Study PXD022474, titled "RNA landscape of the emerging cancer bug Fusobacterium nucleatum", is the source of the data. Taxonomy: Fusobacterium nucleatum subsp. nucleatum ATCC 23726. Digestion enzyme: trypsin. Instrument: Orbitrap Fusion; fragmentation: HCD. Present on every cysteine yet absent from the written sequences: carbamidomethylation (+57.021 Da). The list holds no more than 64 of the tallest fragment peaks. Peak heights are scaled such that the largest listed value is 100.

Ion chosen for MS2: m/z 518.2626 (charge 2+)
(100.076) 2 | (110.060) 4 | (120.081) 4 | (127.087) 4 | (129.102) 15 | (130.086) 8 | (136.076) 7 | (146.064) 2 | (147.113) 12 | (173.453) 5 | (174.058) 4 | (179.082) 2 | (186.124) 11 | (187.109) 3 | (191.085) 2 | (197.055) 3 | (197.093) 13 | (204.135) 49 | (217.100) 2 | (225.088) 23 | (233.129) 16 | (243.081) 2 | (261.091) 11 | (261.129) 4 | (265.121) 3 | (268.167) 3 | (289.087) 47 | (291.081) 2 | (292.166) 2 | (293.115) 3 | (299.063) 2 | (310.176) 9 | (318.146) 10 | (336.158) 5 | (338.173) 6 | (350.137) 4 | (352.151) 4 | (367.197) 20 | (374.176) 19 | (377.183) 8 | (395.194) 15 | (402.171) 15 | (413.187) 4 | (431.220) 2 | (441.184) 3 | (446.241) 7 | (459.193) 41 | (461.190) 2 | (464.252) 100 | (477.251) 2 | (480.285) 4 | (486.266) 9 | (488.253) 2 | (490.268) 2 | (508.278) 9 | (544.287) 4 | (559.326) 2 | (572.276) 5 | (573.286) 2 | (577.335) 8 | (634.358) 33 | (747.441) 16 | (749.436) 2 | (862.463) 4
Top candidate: [Acetyl]-MDLGLPYGK
ID confidence: probable
Mods: acetylation on the N-terminus | Calculated monoisotopic mass: 1034.5107 Da | Share of listed intensity explained: 70% | Backbone bonds with an ion: 8 of 8 | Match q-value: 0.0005 | Taxon: Fusobacterium nucleatum | Precursor neutral mass: 1034.511 Da
Fragment annotation:
y1-H2O	129.102
y1-NH3	130.086
imm(Y)	136.076
a1	146.064
y1	147.113
b1	174.058
y2-H2O	186.124
y2-NH3	187.109
y2	204.135
a2	261.091
internal GLP	268.167
b2	289.087
internal PYG	318.146
y3	367.197
a3	374.176
b3	402.171
b4-H2O	441.184
y4-H2O	446.241
b4	459.193
y4	464.252
b5	572.276
y5	577.335
y6	634.358
y7	747.441
y8	862.463